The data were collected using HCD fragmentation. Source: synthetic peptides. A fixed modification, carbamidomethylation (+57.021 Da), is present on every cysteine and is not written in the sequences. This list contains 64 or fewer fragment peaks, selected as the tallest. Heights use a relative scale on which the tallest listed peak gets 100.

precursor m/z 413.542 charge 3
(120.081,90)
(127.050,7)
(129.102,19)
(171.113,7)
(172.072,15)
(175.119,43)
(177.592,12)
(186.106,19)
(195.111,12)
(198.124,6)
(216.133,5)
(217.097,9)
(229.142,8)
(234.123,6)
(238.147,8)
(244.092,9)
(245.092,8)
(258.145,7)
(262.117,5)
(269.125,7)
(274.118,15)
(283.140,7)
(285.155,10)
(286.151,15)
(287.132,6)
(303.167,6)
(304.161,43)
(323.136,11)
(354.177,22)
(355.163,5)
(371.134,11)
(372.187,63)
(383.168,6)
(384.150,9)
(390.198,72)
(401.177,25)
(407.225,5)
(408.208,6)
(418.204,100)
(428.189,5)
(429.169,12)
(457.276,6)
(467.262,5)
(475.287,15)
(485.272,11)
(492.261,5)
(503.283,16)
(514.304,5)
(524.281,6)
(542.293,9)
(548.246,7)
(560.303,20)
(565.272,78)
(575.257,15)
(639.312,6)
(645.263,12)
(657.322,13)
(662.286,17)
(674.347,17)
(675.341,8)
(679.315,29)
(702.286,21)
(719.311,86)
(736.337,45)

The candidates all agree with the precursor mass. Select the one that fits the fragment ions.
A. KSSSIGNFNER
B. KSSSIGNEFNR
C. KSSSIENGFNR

A, which is KSSSIGNFNER.

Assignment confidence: 99%
Fragment annotation: {"418.204": "y3", "120.081": "imm(F)", "719.311": "y6-NH3", "565.272": "y4", "390.198": "b4", "372.187": "b4-H2O", "736.337": "y6", "175.119": "y1", "304.161": "y2", "679.315": "y5", "401.177": "y3-NH3", "560.303": "b6", "674.347": "b7", "662.286": "y5-NH3", "503.283": "b5", "172.072": "GN internal", "286.151": "y2-H2O", "475.287": "a5", "657.322": "b7-NH3", "485.272": "b5-H2O", "285.155": "b3-H2O", "542.293": "b6-H2O", "244.092": "NE internal", "548.246": "y4-NH3", "171.113": "IG internal", "258.145": "SIG internal", "283.140": "y4²⁺", "303.167": "b3", "234.123": "NF-CO internal", "287.132": "y2-NH3", "198.124": "b2-H2O", "262.117": "NF internal", "216.133": "b2"}